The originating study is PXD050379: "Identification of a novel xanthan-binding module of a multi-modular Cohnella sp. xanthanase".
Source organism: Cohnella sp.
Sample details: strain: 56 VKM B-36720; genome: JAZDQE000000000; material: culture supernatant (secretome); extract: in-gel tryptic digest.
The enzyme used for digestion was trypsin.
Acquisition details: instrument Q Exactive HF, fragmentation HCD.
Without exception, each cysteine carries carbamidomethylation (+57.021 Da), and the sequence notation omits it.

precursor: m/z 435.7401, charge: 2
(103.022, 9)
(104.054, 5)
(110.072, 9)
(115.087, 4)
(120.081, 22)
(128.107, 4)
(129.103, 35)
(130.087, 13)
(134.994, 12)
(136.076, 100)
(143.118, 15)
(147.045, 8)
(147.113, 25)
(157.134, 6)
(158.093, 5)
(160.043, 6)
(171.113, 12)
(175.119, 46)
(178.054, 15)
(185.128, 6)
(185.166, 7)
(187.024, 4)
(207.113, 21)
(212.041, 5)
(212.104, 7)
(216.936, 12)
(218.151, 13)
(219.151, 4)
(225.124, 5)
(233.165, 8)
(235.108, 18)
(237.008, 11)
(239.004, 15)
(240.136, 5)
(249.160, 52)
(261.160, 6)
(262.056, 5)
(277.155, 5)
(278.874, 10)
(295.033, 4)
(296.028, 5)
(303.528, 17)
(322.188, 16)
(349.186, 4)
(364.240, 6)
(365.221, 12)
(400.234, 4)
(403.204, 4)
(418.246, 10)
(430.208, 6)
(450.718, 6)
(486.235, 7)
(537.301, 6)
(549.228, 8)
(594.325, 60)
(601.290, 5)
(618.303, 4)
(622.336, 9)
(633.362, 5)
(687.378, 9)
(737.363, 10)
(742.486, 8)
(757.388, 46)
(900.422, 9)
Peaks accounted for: 147.113: y1 +K, 218.151: y2 +A, 365.221: y3 +F, 537.301: y5 +TA, 594.325: y6 +G, 757.388: y7 +Y, 277.155: b2 +IY, 129.103: y1-H2O, 130.087: y1-NH3, 418.246: y4-H2O, 249.160: a2, 120.081: imm(F), 136.076: imm(Y)
Likeliest peptide: IYGTAFAK
Match confidence: 99%
PTMs: none; Elemental formula: C42H63N9O11; Share of listed intensity explained: 47%; Backbone bonds with an ion: 6 of 7; Measured neutral mass: 869.466 Da